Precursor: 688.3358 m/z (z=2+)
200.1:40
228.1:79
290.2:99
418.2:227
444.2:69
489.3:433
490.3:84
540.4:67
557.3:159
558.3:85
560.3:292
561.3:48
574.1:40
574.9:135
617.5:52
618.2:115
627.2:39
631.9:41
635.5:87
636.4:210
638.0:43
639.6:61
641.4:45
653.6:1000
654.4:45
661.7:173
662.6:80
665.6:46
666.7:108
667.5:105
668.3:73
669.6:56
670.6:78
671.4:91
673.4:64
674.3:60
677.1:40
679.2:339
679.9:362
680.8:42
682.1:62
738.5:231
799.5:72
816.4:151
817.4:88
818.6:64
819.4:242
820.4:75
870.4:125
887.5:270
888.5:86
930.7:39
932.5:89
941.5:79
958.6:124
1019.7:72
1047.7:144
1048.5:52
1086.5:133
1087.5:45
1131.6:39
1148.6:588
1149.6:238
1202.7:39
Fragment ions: [(1148.6, "y10"), (489.3, "y4"), (679.2, "prec-H2O 2+"), (560.3, "y5"), (887.5, "b8"), (819.4, "y7"), (1149.6, "y10 isotope"), (418.2, "y3"), (557.3, "b5"), (816.4, "b7"), (1047.7, "y9"), (574.9, "y10 2+"), (1086.5, "b10"), (870.4, "b8-NH3"), (958.6, "b9"), (290.2, "y2"), (932.5, "y8"), (817.4, "b7 isotope"), (888.5, "b8 isotope"), (490.3, "y4 isotope"), (228.1, "b2"), (941.5, "b9-NH3"), (820.4, "y7 isotope"), (799.5, "b7-NH3"), (444.2, "b4"), (540.4, "b5-NH3"), (673.4, "y6-H2O"), (1048.5, "y9 isotope"), (561.3, "y5 isotope"), (1087.5, "b10 isotope"), (200.1, "a2"), (1131.6, "y10-NH3")]
Peptide: NITDLQMAAQDR, confident
Modified residues: none; Molecular formula: C55H94N18O21S; Calculated monoisotopic mass: 1374.6562 Da; Explained intensity: 56%; Cleavages seen: 8 of 11; Measured neutral mass: 1374.657 Da

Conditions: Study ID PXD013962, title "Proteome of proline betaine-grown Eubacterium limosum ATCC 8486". Organism of origin: Eubacterium limosum. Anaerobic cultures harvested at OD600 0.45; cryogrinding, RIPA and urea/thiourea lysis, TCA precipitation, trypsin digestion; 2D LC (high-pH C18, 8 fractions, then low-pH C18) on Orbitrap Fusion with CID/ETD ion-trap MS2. Sample details: strain: ATCC 8486; material: cells; medium: defined medium with 50 mM proline betaine; treatment: growth substrate proline betaine. The digesting enzyme was trypsin. Acquisition was done on Orbitrap Fusion. Fragment m/z values are accurate only to about 0.5.